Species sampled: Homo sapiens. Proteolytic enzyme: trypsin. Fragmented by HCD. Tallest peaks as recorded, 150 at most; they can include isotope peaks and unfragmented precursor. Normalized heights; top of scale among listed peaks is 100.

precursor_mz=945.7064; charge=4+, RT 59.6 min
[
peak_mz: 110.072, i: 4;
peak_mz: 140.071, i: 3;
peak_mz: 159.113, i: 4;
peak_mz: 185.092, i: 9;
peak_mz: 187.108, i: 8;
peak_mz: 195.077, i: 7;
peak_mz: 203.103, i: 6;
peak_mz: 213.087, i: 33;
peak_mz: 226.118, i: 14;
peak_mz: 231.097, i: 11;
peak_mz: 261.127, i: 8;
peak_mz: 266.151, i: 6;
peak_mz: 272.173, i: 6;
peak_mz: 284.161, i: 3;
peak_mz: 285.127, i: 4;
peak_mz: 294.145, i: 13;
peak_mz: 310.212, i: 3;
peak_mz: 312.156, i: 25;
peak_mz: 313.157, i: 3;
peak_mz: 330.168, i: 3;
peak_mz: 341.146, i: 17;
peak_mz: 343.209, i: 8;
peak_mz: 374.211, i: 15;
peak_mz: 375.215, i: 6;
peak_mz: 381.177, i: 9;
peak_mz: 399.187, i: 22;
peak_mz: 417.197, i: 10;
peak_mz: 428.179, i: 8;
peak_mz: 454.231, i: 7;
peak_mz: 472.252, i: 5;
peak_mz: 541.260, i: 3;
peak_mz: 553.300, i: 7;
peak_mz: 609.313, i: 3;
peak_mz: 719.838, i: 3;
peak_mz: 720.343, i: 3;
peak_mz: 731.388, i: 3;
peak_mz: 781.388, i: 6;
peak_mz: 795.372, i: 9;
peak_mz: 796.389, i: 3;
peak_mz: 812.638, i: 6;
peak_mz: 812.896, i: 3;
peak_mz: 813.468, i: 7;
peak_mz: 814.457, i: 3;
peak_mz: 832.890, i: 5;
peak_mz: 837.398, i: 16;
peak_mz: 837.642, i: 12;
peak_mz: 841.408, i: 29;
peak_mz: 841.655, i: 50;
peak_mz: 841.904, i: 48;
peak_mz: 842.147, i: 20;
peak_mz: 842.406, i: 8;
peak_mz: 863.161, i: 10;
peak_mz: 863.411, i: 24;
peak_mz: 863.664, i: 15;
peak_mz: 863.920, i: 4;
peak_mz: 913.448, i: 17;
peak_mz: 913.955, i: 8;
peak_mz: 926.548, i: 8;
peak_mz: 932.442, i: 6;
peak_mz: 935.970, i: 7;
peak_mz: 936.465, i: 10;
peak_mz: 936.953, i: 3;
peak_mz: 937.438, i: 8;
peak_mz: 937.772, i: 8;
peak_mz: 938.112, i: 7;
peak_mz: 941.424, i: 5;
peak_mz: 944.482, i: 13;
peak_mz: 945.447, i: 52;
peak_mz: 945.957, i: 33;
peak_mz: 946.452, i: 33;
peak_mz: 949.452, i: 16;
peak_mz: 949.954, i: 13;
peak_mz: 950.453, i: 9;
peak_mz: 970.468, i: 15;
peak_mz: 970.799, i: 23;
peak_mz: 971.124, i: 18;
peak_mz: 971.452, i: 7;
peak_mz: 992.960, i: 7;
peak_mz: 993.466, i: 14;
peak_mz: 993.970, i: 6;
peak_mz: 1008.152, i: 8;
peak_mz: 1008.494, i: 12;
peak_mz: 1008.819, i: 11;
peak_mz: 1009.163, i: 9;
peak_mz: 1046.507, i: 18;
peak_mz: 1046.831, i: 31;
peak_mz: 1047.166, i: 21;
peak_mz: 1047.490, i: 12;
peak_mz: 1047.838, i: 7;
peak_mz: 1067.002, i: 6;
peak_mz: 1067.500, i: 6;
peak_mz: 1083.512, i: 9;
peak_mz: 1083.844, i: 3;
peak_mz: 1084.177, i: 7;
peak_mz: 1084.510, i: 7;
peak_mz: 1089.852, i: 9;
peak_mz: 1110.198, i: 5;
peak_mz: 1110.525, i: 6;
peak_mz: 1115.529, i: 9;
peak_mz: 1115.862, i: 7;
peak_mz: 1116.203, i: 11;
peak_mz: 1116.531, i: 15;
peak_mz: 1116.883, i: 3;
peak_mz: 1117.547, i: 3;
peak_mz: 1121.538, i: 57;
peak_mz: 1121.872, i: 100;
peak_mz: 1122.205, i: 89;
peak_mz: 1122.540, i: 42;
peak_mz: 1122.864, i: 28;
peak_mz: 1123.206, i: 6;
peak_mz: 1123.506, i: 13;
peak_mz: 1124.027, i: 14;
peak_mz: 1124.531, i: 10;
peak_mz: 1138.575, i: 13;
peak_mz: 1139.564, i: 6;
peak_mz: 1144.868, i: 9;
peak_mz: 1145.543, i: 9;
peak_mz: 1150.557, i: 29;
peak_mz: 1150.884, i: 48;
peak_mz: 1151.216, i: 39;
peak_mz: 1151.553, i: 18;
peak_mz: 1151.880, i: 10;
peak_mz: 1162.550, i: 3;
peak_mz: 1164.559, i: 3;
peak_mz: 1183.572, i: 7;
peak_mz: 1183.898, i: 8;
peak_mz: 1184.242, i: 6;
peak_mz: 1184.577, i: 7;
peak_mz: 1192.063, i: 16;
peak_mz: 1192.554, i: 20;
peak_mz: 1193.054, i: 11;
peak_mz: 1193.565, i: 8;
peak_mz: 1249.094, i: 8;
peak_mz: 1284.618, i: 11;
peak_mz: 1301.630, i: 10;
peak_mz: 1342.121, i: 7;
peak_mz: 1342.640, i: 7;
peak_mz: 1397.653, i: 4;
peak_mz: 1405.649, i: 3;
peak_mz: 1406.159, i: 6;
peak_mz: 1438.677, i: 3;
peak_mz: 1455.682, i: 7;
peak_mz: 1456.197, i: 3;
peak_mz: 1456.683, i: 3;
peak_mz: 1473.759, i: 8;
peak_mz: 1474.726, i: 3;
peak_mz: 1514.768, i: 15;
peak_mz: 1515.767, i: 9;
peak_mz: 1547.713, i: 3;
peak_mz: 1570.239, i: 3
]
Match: ETVSPQDIVQDAIHNFSPAYQHYTQQATHEAPR as its M+1 isotope
Confidence: low, 50%
Alternative assignments: ETVSPQDIVQDAIHN[Deamidated]FSPAYQHYTQQATHEAPR (very low, 30%); ETVSPQDIVQDAIHNFSPAYQ[Deamidated]HYTQQATHEAPR (very low, 5%)
Taxon: Homo sapiens | Precursor neutral mass: 3778.796 Da (M+1 peak)
Annotation, taking the likeliest candidate:
1121.872  y29^3 13C
1122.205  y29^3 13C2
1121.538  y29^3
945.447  precursor^4
1150.884  y30^3 13C
1122.540  y29^3 13C3
1151.216  y30^3 13C2
213.087  b2-H2O
1150.557  y30^3
312.156  b3-H2O
863.411  y30^4 13C
970.799  y25^3 13C
399.187  b4-H2O
1151.553  y30^3 13C3
1046.507  y27^3
341.146  int PQD
949.452  y16^2
1192.063  y20^2
970.468  y25^3
863.664  y30^4 13C2
993.466  y17^2 13C
949.954  y16^2 13C
1138.575  y10
1123.506  y19^2
1008.494  y26^3 13C
1284.618  y11-NH3
231.097  b2
417.197  b4
1301.630  y11
863.161  y30^4
950.453  y16^2 13C2
1008.152  y26^3
428.179  int SPQD
343.209  y3
937.772  y24^3 13C
937.438  y24^3
1183.898  y31^3 13C
454.231  int PQDI
992.960  y17^2
1184.577  y31^3 13C3
1183.572  y31^3
938.112  y24^3 13C2
553.300  int PQDIV
266.151  int VSP-H2O
1184.242  y31^3 13C2
781.388  y7
1406.159  y24^2 13C
993.970  y17^2 13C2
932.442  b17-H2O^2
203.103  a2
272.173  y2
472.252  y4
863.920  y30^4 13C3
110.072  Imm-H
1405.649  y24^2
719.838  y12^2
609.313  y5
720.343  y12^2 13C
313.157  b3-H2O 13C
1438.677  y12
1162.550  b21-NH3^2
284.161  int VSP
330.168  b3